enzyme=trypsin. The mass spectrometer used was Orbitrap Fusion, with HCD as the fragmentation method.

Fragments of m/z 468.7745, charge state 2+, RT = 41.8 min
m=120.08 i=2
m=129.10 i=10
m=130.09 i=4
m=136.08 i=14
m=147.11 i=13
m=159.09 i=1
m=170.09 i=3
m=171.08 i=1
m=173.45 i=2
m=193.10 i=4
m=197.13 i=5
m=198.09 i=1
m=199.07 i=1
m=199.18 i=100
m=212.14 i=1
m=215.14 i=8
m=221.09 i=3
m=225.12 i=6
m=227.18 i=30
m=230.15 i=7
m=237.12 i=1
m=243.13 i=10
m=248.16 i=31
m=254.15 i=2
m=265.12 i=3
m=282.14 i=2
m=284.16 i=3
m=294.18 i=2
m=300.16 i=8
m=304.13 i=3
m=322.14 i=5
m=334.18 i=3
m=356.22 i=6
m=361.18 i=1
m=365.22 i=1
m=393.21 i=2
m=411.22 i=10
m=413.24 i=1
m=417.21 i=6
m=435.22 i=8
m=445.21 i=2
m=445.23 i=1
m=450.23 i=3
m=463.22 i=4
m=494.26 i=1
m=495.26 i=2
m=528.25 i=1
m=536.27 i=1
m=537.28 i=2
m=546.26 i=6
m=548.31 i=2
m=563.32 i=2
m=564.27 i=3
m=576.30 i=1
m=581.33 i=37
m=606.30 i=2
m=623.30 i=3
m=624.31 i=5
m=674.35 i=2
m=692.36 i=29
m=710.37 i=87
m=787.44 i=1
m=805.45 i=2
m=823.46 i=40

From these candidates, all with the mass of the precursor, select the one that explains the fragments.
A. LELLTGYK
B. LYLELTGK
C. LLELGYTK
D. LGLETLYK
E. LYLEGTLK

Answer: C

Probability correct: 0.99
Peaks accounted for: y1 (147.11) | y2 (248.16) | y3 (411.22) | y5 (581.33) | y6 (710.37) | y7 (823.46) | b2 (227.18) | b3 (356.22) | y1-H2O (129.10) | y1-NH3 (130.09) | y2-H2O (230.15) | y3-H2O (393.21) | y4-H2O (450.23) | y5-H2O (563.32) | y6-H2O (692.36) | y7-H2O (805.45) | a2 (199.18) | internal GY-CO (193.10) | internal LE-CO (215.14) | internal GY (221.09) | internal LE-H2O (225.12) | internal YT-CO (237.12) | internal LE (243.13) | internal YT (265.12) | internal ELG-H2O (282.14) | internal ELG (300.16) | internal GYT-H2O (304.13) | internal GYT (322.14) | internal LGY (334.18) | internal LELG (413.24) | internal LGYT (435.22) | internal ELGY (463.22) | imm(Y) (136.08)